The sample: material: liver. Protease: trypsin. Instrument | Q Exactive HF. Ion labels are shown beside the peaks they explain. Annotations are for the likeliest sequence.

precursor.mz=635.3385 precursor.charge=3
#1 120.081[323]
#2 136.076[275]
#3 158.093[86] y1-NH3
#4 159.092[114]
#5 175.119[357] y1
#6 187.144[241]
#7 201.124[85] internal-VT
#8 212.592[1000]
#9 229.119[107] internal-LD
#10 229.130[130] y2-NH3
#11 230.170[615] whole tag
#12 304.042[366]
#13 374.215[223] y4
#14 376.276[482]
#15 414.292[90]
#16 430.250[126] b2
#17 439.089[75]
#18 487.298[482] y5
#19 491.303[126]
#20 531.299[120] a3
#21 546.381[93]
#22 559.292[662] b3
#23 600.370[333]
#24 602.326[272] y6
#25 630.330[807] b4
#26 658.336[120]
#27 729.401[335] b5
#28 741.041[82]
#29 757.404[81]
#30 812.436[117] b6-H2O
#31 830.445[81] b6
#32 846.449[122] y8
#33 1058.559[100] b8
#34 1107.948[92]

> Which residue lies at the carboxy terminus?
R, that is, arginine.

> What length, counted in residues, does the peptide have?
16 residues in total.

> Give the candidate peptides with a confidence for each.
[+229.1629]-AEEAVTLDMLDLGAAR
Estimated confidence: confident

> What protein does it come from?
ATP synthase F(1) complex subunit delta, mitochondrial (Atp5f1d, Q9D3D9), residues 116 to 131.